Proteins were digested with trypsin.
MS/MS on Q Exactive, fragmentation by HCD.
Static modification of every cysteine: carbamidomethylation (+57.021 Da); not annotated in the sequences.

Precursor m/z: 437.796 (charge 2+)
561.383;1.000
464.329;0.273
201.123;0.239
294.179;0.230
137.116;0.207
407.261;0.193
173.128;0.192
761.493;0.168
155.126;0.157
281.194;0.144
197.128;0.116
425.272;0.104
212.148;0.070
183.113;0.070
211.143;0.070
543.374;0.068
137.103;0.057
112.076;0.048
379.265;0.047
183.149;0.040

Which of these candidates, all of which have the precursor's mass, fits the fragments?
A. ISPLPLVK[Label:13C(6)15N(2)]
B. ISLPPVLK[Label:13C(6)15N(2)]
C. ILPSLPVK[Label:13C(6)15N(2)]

The answer is ISLPPVLK[Label:13C(6)15N(2)], option B.

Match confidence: very high, 99%
Labelled peaks:
m/z 155.126: y1 +K[Label:13C(6)15N(2)]
m/z 464.329: y4 +PVL
m/z 561.383: y5 +P
m/z 281.194: y5²⁺
m/z 761.493: y7 +SL
m/z 201.123: b2 +IS
m/z 137.116: y1-H2O
m/z 183.113: b2-H2O
m/z 173.128: a2
m/z 183.149: internal-LP-CO
m/z 197.128: internal-PV
m/z 211.143: internal-LP
m/z 294.179: internal-PPV
m/z 407.261: internal-LPPV